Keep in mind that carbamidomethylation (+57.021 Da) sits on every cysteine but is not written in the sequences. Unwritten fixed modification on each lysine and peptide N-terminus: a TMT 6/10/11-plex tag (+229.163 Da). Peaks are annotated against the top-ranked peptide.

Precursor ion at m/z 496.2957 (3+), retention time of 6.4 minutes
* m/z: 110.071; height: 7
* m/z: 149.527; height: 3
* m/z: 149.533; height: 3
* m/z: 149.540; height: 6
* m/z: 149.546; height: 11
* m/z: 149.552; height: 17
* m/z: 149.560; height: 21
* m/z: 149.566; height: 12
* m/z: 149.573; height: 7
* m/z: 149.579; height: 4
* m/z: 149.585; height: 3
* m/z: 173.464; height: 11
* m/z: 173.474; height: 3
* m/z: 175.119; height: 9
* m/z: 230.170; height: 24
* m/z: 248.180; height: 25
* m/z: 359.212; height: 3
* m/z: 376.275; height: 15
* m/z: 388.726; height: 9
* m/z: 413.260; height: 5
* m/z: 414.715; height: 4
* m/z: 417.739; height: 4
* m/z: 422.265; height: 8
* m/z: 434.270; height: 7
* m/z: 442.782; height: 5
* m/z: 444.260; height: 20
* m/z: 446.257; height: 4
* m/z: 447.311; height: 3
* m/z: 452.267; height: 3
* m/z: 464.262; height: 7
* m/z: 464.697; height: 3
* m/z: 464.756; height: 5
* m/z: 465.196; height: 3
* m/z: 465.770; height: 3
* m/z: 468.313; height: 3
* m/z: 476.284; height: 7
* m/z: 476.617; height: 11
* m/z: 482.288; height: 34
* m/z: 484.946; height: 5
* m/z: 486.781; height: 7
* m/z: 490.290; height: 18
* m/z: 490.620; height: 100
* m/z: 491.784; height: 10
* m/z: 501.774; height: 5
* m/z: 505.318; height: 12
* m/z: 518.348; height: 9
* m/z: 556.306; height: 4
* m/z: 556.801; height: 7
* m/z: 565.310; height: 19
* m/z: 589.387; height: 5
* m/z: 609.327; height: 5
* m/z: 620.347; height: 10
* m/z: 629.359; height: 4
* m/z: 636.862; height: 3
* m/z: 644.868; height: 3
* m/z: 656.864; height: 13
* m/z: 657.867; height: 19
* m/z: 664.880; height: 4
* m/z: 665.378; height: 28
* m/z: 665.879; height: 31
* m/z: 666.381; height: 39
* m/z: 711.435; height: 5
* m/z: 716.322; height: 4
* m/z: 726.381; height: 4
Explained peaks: whole tag (230.170), y1 (376.275), y4 2+ (388.726), b5 2+ (434.270), b2-NH3 (468.313), precursor-H2O 3+ (490.290), precursor-NH3 3+ (490.620), b6 2+ (491.784), y6 2+ (501.774), y2 (505.318), b7 2+ (556.306), y3 (620.347), b4 (711.435)
Call: VRPERDEK
Match confidence: firm, 98%
Could also be: none found
Modifications: only the fixed ones; Chemical formula: C58[13C]8H113N17[15N]2O19; Monoisotopic mass: 1485.8669 Da; Precursor mass error: -1.1 ppm; Explained intensity: 31%; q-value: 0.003; Protein: Spermatogenesis-associated protein 20-like TRX domain-containing protein (CTHT_0010970, G0S0R5); Taxon: Chaetomium thermophilum; Observed mass: 1485.865 Da; Residues whose order the peaks leave open: V1-R2, P3-E4

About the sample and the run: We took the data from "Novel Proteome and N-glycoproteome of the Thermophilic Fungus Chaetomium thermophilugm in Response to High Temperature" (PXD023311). Material from Thermochaetoides thermophila was analysed. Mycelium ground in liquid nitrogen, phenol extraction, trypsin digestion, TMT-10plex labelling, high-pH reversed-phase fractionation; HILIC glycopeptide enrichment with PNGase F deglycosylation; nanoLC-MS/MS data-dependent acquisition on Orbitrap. Sample details: strain: CGMCC 3.17990; material: mycelium; medium: CCM medium; time: 3 days growth; temperature: 30, 50 and 55 °C mixed in one TMT set; fraction: 13. Protease used: trypsin. The peptide ions were fragmented by HCD; the mass spectrometer was Q Exactive Plus.